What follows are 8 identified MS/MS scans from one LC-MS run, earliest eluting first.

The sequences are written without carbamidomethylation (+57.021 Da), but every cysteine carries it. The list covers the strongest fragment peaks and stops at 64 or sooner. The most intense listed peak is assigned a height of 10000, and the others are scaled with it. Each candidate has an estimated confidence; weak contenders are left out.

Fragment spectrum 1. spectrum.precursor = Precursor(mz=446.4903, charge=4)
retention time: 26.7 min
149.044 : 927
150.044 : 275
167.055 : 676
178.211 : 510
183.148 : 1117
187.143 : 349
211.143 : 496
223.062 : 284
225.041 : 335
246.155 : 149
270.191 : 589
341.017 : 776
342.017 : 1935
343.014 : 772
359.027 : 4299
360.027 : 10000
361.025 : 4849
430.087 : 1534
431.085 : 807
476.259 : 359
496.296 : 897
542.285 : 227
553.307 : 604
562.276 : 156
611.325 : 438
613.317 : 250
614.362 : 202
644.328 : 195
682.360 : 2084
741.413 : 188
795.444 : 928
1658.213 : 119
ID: RLPEGFDVQKHFGPR, good, 90%
Bonds covered: 7 of 14 | Source protein: FAD-containing monooxygenase EthA (ethA, A0R665) | Protein's organism: Mycolicibacterium smegmatis
Annotation:
270.19  b(2)+
476.26  y(4)+
542.29  y(9)++
553.31  b(5)+
613.32  y(5)+
644.33  y(11)++
682.36  b(6)-H2O+
741.41  y(6)+

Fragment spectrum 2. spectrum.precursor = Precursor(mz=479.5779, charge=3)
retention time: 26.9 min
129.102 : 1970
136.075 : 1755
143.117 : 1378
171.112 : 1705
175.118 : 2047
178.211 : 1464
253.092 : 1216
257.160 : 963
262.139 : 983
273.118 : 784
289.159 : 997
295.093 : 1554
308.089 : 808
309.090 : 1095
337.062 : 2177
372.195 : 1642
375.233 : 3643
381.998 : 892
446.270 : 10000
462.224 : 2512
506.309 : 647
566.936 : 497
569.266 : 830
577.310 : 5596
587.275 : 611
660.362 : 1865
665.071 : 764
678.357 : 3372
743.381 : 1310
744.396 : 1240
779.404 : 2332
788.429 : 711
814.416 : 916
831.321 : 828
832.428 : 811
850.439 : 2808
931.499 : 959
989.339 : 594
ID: GSGSQAVATTMATVR, firm, 99%
Bonds covered: 7 of 14 | Source protein: Pyruvate dehydrogenase E1 component (aceE, A0R0B0) | Protein's organism: Mycolicibacterium smegmatis
Annotation:
143.12  int AV-CO
171.11  int AV
175.12  y(1)+
257.16  y(2)-NH3+
273.12  int GSQ
289.16  y(5)++
375.23  y(3)+
446.27  y(4)+
569.27  b(7)-H2O+
577.31  y(5)+
587.28  b(7)+
678.36  y(6)+
779.40  y(7)+
832.43  y(8)-H2O+
850.44  y(8)+
931.50  y(9)-H2O+

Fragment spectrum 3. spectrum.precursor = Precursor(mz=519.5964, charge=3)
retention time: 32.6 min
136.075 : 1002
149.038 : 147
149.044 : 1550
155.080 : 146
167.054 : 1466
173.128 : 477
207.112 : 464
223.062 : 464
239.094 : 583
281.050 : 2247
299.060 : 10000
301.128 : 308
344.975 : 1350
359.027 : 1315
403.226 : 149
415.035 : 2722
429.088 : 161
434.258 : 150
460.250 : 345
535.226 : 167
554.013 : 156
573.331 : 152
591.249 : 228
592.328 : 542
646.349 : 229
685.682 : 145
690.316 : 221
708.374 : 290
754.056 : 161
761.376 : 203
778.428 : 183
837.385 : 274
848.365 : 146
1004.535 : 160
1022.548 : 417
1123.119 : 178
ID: YAYHPFSVSASSIK, good, 90%
Bonds covered: 4 of 13 | Source protein: 2,4-dienoyl-coA reductase (MSMEG_5124, A0R2I2) | Protein's organism: Mycolicibacterium smegmatis
Annotation:
136.08  imm(Y)
207.11  a(2)+
434.26  y(4)+
535.23  b(4)+
592.33  y(6)+
778.43  y(8)+
848.37  b(7)-H2O+
1004.54  y(10)-H2O+
1022.55  y(10)+

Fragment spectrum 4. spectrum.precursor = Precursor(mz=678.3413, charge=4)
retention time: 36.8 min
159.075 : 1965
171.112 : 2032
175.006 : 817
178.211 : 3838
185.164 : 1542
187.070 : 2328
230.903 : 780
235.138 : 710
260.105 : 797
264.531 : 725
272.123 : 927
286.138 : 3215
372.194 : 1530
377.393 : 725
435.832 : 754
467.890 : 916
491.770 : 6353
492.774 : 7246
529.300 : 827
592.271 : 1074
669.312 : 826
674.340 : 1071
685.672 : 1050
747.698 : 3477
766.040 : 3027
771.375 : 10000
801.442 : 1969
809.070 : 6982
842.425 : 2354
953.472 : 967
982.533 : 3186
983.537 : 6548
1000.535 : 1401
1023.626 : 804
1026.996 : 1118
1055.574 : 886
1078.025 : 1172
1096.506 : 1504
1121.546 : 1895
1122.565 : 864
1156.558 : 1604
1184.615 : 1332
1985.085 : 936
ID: GEVIASTFDRPPSDHTQAAELAIER, good, 90%
Bonds covered: 8 of 24 | Source protein: Transcription termination factor Rho (rho, I7G6F1) | Protein's organism: Mycolicibacterium smegmatis
Annotation:
159.08  a(2)+
187.07  b(2)+
272.12  int AAE
286.14  b(3)+
491.77  y(9)-H2O++
747.70  y(20)+++
771.38  y(21)+++
801.44  y(7)+
809.07  y(22)+++
953.47  y(17)++
982.53  y(9)-H2O+
1000.54  y(9)+
1027.00  y(18)++
1156.56  y(21)++

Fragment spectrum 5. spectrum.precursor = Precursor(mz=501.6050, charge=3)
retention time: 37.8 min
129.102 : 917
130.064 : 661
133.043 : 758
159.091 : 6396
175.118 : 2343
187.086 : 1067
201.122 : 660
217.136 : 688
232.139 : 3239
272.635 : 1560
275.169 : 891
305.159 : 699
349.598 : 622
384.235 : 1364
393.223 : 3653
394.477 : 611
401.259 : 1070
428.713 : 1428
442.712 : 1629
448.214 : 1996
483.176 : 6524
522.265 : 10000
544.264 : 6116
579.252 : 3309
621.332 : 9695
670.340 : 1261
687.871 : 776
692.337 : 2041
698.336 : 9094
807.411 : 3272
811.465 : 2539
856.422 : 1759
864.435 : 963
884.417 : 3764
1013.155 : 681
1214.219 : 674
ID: GAGLGKDVLLMTDGR, good, 90%
Bonds covered: 6 of 14 | Source protein: Dihydroxy-acid dehydratase (ilvD, I7FCR6) | Protein's organism: Mycolicibacterium smegmatis
Annotation:
175.12  y(1)+
232.14  y(2)+
448.21  y(4)+
579.25  y(5)+
687.87  y(13)++
692.34  y(6)+
811.47  b(9)+
Probably co-isolated: RINCPGWVEAFR, charge 3, m/z 502.25; its peaks: b(3)+ 384.24, y(3)+ 393.22, y(4)+ 522.27, b(4)+ 544.26, y(5)+ 621.33, b(6)+ 698.34, y(6)+ 807.41, y(7)+ 864.44, b(7)+ 884.42

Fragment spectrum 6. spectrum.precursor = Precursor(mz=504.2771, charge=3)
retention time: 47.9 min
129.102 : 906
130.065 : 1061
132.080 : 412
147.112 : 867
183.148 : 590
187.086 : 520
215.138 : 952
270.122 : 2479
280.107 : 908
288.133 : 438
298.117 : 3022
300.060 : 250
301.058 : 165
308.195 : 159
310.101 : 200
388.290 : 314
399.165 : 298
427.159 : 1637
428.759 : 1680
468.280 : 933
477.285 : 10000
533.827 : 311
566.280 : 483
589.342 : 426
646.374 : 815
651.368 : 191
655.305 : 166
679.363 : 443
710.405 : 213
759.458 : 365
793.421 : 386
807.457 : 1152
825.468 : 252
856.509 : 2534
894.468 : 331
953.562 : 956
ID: EWELPPIEELKK, firm, 99%
Bonds covered: 7 of 11 | Source protein: Geranylgeranyl reductase (MSMEI_0998, I7G7T9) | Protein's organism: Mycolicibacterium smegmatis
Annotation:
129.10  y(1)-H2O+
147.11  y(1)+
288.13  a(2)+
298.12  b(2)-H2O+
308.20  int LPP
388.29  y(3)+
427.16  b(3)-H2O+
428.76  y(7)++
468.28  y(8)-H2O++
477.29  y(8)++
533.83  y(9)++
566.28  int PPIEE
589.34  y(10)-H2O++
646.37  y(5)+
655.31  b(5)+
679.36  int PPIEEL
710.41  int PIEELK
759.46  y(6)+
856.51  y(7)+
953.56  y(8)+

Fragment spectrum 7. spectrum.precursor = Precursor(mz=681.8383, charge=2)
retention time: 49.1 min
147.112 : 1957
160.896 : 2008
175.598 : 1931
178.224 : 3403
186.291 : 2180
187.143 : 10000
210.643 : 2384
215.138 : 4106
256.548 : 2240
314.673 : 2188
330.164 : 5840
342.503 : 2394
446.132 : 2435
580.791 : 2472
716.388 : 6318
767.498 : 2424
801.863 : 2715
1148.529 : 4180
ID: TLDMWAANLEAK, good, 90%
Bonds covered: 4 of 11 | Source protein: Methoxy mycolic acid synthase 1 (MSMEG_0913, A0QQX8) | Protein's organism: Mycolicibacterium smegmatis
Annotation:
147.11  y(1)+
187.14  a(2)+
215.14  b(2)+
330.16  b(3)+
716.39  y(7)+
1148.53  y(10)+

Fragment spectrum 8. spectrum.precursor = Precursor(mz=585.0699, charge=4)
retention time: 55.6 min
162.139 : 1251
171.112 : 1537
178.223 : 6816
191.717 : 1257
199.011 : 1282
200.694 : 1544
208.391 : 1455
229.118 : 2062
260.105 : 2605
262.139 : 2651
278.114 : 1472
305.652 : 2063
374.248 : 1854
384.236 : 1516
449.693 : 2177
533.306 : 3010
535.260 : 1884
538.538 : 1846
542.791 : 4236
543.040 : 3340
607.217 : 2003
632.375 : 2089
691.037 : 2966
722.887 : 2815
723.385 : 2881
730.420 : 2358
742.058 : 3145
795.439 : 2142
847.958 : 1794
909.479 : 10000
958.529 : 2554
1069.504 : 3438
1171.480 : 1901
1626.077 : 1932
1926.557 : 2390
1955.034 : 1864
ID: LGPDLFHLGSTQLDLNELKAR, good, 90%
Bonds covered: 8 of 20 | Source protein: Glycerol operon regulatory protein (MSMEG_6757, A0R727) | Protein's organism: Mycolicibacterium smegmatis
Annotation:
171.11  b(2)+
374.25  y(3)+
722.89  y(13)++
723.39  y(13)++ isotope
730.42  y(6)+
742.06  y(20)+++
847.96  y(15)++
958.53  y(8)+
1955.03  y(17)+
Probably co-isolated: VCNYVSWIK, charge 2, m/z 584.79; its peaks: b(2)+ 260.11, y(4)+ 533.31, y(5)+ 632.38, y(6)+ 795.44, y(7)+ 909.48, y(8)+ 1069.50

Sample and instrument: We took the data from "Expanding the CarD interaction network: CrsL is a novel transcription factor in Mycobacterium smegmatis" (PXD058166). Organism(s): Mycolicibacterium smegmatis. The sample: material: cells; genotype: CarD-FLAG; treatment: anhydrotetracycline induction; dose: 1 ng/mL anhydrotetracycline; time: stationary phase (24 h); medium: Middlebrook 7H9 with 0.2% glycerol and 0.05% Tween 80; extract: anti-FLAG immunoprecipitation eluate. Proteolytic enzyme: trypsin. The instrument in this experiment was Orbitrap Fusion Lumos; ions were fragmented by HCD.